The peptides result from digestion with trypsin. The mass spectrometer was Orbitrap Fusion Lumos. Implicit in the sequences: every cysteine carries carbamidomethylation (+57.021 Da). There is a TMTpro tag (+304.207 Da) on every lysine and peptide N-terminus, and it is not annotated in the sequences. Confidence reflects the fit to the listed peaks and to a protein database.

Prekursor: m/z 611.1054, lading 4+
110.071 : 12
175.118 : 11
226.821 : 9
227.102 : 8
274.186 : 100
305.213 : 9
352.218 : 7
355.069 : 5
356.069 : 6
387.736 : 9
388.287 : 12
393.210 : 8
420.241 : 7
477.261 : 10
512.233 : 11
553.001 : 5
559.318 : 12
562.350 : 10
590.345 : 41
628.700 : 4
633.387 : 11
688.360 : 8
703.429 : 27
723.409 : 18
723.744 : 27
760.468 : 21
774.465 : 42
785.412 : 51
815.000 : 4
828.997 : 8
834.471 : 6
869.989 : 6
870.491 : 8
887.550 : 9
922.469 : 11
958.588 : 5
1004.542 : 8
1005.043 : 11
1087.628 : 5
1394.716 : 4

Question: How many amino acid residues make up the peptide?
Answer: 17 residues long.

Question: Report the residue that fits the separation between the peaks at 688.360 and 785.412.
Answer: The peaks are 97.052 apart, matching proline (P) with residue mass 97.053.

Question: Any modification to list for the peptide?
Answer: Nope.

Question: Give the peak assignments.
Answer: 110.071 imm(H) | 175.118 y1 | 227.102 PE internal | 274.186 y2 | 305.213 cleaved tag | 393.210 y7(2+) | 420.241 b1 | 477.261 b2 | 512.233 PEIGD internal | 553.001 b10(3+) | 559.318 y5 | 562.350 a3 | 590.345 b3 | 633.387 AEK internal | 688.360 y6 | 703.429 b4 | 723.409 b15(3+) | 723.744 b15(3+) 13C | 760.468 b9(2+) | 774.465 b5 | 785.412 y7 | 828.997 b10(2+) | 834.471 y12(2+) | 869.989 y13(2+) | 870.491 y13(2+) 13C | 887.550 b6 | 922.469 y8 | 958.588 b7 | 1087.628 b8

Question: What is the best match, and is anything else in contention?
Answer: DGLLAIAEKHPEIGDVR, probability 99%

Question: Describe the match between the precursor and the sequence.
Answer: A theoretical m/z of 611.1057 puts the error at -0.4 ppm.